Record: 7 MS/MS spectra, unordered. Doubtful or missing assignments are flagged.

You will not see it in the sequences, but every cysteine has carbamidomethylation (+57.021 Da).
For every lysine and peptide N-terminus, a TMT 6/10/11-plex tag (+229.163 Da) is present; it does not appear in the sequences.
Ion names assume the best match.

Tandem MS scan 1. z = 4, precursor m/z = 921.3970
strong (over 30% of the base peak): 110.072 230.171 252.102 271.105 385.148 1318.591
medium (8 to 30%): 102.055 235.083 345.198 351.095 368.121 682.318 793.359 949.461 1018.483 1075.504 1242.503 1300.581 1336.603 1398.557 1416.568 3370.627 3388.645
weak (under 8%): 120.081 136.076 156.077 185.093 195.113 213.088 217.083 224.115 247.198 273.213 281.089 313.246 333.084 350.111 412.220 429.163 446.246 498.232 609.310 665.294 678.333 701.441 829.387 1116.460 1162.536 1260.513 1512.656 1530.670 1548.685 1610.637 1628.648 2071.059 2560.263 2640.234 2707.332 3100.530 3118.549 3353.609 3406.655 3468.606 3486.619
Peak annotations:
y2+ +HD: 271.105
y3+ +N: 385.148
y4+ +I: 498.232
y6+ +PS: 682.318
y7+ +F: 829.387
y16+: 2071.059
b1+ +D: 345.198
b2+ +T: 446.246
b3+ +Y: 609.310
y3-NH3+: 368.121
y6-NH3+: 665.294
b4-H3PO4+: 678.333
b5-H3PO4+: 793.359
b6-H3PO4+: 949.461
b7-H3PO4+: 1116.460
b9-H3PO4+: 1260.513
int PS: 185.093
int PD: 213.088
int SE: 217.083
int PSIN: 412.220
int PDSE: 429.163
int TELK: 701.441
imm. E: 102.055
imm. H: 110.072
imm. F: 120.081
imm. Y: 136.076
whole tag: 230.171
Putative peptide: DTYS(ph)DRS(ph)GSSS(ph)PDSEITELKFPSINHD - 0.50 / DTYS(ph)DRSGS(ph)SS(ph)PDSEITELKFPSINHD - 0.20 / DTYS(ph)DRS(ph)GSS(ph)SPDSEITELKFPSINHD - 0.10 / DTYS(ph)DRSGSS(ph)S(ph)PDSEITELKFPSINHD - 0.05
Positional isomers that this scan does not fully resolve.

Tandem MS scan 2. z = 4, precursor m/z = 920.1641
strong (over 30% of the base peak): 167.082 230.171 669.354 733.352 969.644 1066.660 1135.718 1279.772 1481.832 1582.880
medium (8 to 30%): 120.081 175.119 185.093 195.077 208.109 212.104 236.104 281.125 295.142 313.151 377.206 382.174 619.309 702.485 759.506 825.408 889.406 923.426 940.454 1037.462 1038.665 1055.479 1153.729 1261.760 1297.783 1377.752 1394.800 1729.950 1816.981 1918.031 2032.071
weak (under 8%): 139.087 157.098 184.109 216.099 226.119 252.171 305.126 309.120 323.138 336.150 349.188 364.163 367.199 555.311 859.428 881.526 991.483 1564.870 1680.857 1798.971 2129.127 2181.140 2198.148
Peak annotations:
y1+ +R: 175.119
y4+ +GIK: 702.485
y5+ +G: 759.506
y7+ +PL: 969.644
y11+: 1377.752
y14+ +TSD: 1680.857
b1+ +M(ox): 377.206
b3+ +QN: 619.309
b4+ +N: 733.352
y8-H3PO4+: 1038.665
y9-H3PO4+: 1135.718
y11-H3PO4+: 1279.772
y12-H3PO4+: 1394.800
y13-H3PO4+: 1481.832
y14-H3PO4+: 1582.880
y15-H3PO4+: 1729.950
y16-H3PO4+: 1816.981
y17-H3PO4+: 1918.031
y18-H3PO4+: 2032.071
y19-H3PO4+: 2129.127
b3-CH4SO+: 555.311
b4-CH4SO+: 669.354
b6-H3PO4+: 889.406
int PS-CO: 157.098
int PS-H2O: 167.082
int PN-CO: 184.109
int PS: 185.093
int PN: 212.104
int NT: 216.099
int PNT-H2O: 295.142
int PNT: 313.151
imm. F: 120.081
whole tag: 230.171
Putative peptide: M(ox)QNNSS(ph)PSIS(ph)PNTSFTSDGSPS(ph)PLGGIKR - 0.55 / M(ox)QNNSS(ph)PS(ph)ISPNTSFTSDGSPS(ph)PLGGIKR - 0.15 / M(ox)QNNS(ph)SPSIS(ph)PNTSFTSDGSPS(ph)PLGGIKR - 0.10
Positional isomers that this scan does not fully resolve.

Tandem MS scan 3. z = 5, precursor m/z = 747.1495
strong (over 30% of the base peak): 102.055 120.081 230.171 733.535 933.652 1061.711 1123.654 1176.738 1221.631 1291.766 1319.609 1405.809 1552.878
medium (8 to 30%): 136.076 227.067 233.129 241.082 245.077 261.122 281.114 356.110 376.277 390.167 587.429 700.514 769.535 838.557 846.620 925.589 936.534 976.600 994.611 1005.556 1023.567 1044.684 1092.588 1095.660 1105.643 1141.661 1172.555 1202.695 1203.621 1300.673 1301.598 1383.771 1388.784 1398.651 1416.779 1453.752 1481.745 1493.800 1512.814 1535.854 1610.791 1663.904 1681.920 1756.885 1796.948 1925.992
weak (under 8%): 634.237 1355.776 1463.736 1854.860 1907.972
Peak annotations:
y1+ +K: 376.277
y2+ +K: 733.535
y3+ +I: 846.620
y4+ +S: 933.652
y5+ +Q: 1061.711
y6+ +D: 1176.738
y7+ +D: 1291.766
y8+ +N: 1405.809
y9+ +F: 1552.878
y10+ +E: 1681.920
y11+ +D: 1796.948
y12+ +E: 1925.992
b1+ +K: 587.429
b2+ +L: 700.514
y5-NH3+: 1044.684
y8-NH3+: 1388.784
y9-NH3+: 1535.854
y10-H2O+: 1663.904
y12-H2O+: 1907.972
b3-H3PO4+: 769.535
b4-H3PO4+: 936.534
b5-H3PO4+: 1023.567
b7-H3PO4+: 1319.609
int ED-H2O: 227.067
int PY-CO: 233.129
int ED: 245.077
int PY: 261.122
int EPY: 390.167
int PYEED: 634.237
imm. E: 102.055
imm. F: 120.081
imm. Y: 136.076
whole tag: 230.171
Putative peptide: KLS(ph)S(ph)SS(ph)EPYEEDEFNDDQSIKK - 0.60 / KLS(ph)SS(ph)S(ph)EPYEEDEFNDDQSIKK - 0.20 / KLSS(ph)S(ph)S(ph)EPYEEDEFNDDQSIKK - 0.10 / KLS(ph)S(ph)S(ph)SEPYEEDEFNDDQSIKK - 0.05
Positional isomers that this scan does not fully resolve.

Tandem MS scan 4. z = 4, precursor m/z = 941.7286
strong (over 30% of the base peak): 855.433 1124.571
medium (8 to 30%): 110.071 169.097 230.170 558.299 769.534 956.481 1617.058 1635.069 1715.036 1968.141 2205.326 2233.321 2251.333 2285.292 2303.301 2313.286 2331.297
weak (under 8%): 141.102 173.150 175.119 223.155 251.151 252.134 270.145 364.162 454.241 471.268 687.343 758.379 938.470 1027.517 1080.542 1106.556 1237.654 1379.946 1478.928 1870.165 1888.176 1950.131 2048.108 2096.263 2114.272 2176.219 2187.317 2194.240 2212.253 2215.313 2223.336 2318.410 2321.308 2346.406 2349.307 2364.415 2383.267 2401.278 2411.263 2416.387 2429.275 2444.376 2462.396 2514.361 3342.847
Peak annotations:
y1+ +R: 175.119
y4+ +PAQ: 471.268
y5+ +S: 558.299
y6+ +E: 687.343
y7+ +A: 758.379
y8+ +P: 855.433
y9+ +T: 956.481
y10+ +A: 1027.517
y11+ +P: 1124.571
y12+ +L: 1237.654
y4-NH3+: 454.241
y9-H2O+: 938.470
y11-H2O+: 1106.556
b3-H3PO4+: 769.534
b6-H3PO4+: 1379.946
b9-H3PO4+: 1635.069
b9-H2O+: 1715.036
b15-H3PO4+: 2429.275
int PA-CO: 141.102
int PA: 169.097
int HL-CO: 223.155
int HL: 251.151
int PAT-H2O: 252.134
int PAT: 270.145
int PEH: 364.162
imm. H: 110.071
whole tag: 230.170
Putative peptide: LKS(ph)PKRPASPS(ph)S(ph)PEHLPATPAESPAQR - 0.50 / LKS(ph)PKRPAS(ph)PSS(ph)PEHLPATPAESPAQR - 0.35 / LKS(ph)PKRPAS(ph)PS(ph)SPEHLPATPAESPAQR - 0.15
Positional isomers that this scan does not fully resolve.

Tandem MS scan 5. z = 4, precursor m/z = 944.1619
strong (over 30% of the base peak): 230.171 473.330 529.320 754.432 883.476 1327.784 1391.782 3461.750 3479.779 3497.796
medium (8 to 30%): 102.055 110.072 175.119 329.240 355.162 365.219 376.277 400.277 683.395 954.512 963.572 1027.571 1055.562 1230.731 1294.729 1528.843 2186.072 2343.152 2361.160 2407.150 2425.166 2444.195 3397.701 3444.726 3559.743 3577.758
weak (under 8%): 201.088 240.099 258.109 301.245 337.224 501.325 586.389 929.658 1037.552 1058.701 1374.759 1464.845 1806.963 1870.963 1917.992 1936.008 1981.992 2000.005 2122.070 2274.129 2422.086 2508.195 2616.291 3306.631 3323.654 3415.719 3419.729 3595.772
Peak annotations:
y1+ +R: 175.119
y6+: 1027.571
y9+ +PAV: 1294.729
y10+ +P: 1391.782
y11+ +H: 1528.843
b1+ +V: 329.240
b2+ +A: 400.277
b3+ +E: 529.320
b5+ +PG: 683.395
b6+ +A: 754.432
b7+ +E: 883.476
b8+ +A: 954.512
b9+ +T: 1055.562
y6-CH4SO+: 963.572
y9-CH4SO+: 1230.731
y10-CH4SO+: 1327.784
y10-NH3+: 1374.759
y11-CH4SO+: 1464.845
y15-H3PO4+: 1870.963
y16-H3PO4+: 2000.005
y18-H3PO4+: 2186.072
b9-H2O+: 1037.552
a1+: 301.245
a3+: 501.325
int AE: 201.088
int GAE-H2O: 240.099
int GAE: 258.109
int AEPG: 355.162
int PPAV: 365.219
imm. E: 102.055
imm. H: 110.072
whole tag: 230.171
Putative peptide: VAEPGAEATS(ph)S(ph)TGEESGS(ph)EHPPAVPM(ox)HNKR - 0.20 / VAEPGAEATSS(ph)T(ph)GEESGS(ph)EHPPAVPM(ox)HNKR - 0.20 / VAEPGAEATS(ph)S(ph)TGEES(ph)GSEHPPAVPM(ox)HNKR - 0.15 / VAEPGAEATSS(ph)T(ph)GEES(ph)GSEHPPAVPM(ox)HNKR - 0.15
Positional isomers that this scan does not fully resolve.

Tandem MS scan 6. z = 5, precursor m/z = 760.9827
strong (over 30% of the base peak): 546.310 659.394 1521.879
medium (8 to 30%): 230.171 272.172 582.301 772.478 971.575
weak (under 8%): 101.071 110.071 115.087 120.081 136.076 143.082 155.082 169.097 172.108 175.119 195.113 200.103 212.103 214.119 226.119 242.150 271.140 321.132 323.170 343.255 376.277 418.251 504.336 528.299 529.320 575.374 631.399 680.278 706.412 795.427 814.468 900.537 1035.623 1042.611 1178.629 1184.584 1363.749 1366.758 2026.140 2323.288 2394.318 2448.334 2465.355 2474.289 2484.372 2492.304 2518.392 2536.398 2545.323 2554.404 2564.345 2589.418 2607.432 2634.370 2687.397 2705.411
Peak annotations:
y1+ +R: 175.119
y2+ +P: 272.172
y6+: 680.278
b2+ +ST: 418.251
b3+ +Q: 546.310
b4+ +L: 659.394
b5+ +L: 772.478
b6+ +Q: 900.537
b7+ +A: 971.575
b8+ +A: 1042.611
y6-H3PO4+: 582.301
b3-H2O+: 528.299
b12-H2O+: 1366.758
a4+: 631.399
int AA-CO: 115.087
int AA: 143.082
int QA-CO: 172.108
int QA: 200.103
int AAA: 214.119
int QL: 242.150
int QAA: 271.140
imm. Q: 101.071
whole tag: 230.171
Putative peptide: STQLLQAAAAEAS(ph)LNKSKSATTT(ph)PSGS(ph)PR - 0.10 / STQLLQAAAAEASLNKSKS(ph)ATTT(ph)PSGS(ph)PR - 0.10 / STQLLQAAAAEASLNKS(ph)KSATTT(ph)PSGS(ph)PR - 0.10 / STQLLQAAAAEAS(ph)LNKSKS(ph)ATTTPSGS(ph)PR - 0.05
Positional isomers that this scan does not fully resolve.

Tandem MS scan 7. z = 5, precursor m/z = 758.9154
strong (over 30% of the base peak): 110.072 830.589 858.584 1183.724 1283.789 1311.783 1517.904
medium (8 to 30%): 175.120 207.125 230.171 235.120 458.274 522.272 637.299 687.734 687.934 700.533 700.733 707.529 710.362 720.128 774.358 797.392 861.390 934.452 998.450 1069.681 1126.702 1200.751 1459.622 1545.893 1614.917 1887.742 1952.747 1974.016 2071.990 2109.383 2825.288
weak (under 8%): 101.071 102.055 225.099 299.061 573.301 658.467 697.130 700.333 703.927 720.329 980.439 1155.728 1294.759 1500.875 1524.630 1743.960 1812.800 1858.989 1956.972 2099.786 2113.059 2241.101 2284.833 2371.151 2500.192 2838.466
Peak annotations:
y1+ +R: 175.120
y4+ +SM(ox)I: 522.272
y5+ +D: 637.299
y6+ +H: 774.358
y7+ +S: 861.390
y8+ +H: 998.450
b2+ +AK: 658.467
b4+ +TV: 858.584
b6+ +PN: 1069.681
b7+ +G: 1126.702
b8+ +G: 1183.724
b9+ +Q: 1311.783
b11+ +PH: 1545.893
b14+ +S(ph)ED: 1956.972
b15+ +D: 2071.990
y4-CH4SO+: 458.274
y5-CH4SO+: 573.301
y6-CH4SO+: 710.362
y7-CH4SO+: 797.392
y8-CH4SO+: 934.452
y8-H2O+: 980.439
b9-NH3+: 1294.759
b12-H3PO4+: 1614.917
b13-H3PO4+: 1743.960
b14-H3PO4+: 1858.989
b15-H3PO4+: 1974.016
a4+: 830.589
a8+: 1155.728
a9+: 1283.789
a11+: 1517.904
int PH-CO: 207.125
int HS: 225.099
int PH: 235.120
imm. Q: 101.071
imm. E: 102.055
imm. H: 110.072
whole tag: 230.171
Putative peptide: AKTVPNGGQPHS(ph)EDDS(ph)S(ph)EEEHSHDSM(ox)IR - 0.95
Chemical formula: C139[13C]8H233N42[15N]2O65P3S | Intensity explained: 77% | Residues whose order the peaks leave open: A1-K2, T3-V4, P5-N6, P10-H11, S12-D14, S16-E20, S25-I27

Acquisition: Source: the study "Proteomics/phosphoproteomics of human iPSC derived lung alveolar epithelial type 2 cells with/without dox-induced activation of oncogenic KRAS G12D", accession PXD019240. Organism: Homo sapiens. Peptides were generated by digestion with trypsin. Acquisition instrument: Q Exactive HF-X. Charge deconvolution was applied to those fragments whose charge was readable.